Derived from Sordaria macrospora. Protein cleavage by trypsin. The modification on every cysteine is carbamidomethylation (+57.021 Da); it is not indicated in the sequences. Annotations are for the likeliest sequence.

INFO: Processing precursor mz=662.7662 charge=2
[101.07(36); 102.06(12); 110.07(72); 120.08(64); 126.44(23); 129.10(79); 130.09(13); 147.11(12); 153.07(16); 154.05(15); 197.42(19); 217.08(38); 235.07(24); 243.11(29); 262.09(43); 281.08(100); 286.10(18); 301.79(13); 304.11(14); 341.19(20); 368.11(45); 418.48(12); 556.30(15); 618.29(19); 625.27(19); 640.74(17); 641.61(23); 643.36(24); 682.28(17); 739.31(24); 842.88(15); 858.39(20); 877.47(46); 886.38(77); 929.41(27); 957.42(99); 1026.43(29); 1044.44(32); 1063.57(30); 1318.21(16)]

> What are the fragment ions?
281.08 y2, 368.11 y3, 243.11 b3, 625.27 b7, 682.28 b8, 739.31 b9, 886.38 b10, 957.42 b11, 1044.44 b12, 217.08 y2-CH4SO, 304.11 y3-CH4SO, 1026.43 b12-H2O, 858.39 a10, 235.07 internal SM(+15.99), 101.07 imm(Q), 110.07 imm(H), 120.08 imm(F)

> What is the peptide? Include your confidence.
GGQASHSGGFASM(+15.99)D [99%]

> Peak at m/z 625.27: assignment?
m/z 625.27 is due to b7, that is, the first 7 residues (GGQASHS), charge 1+.

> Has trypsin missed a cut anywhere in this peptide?
Zero missed sites.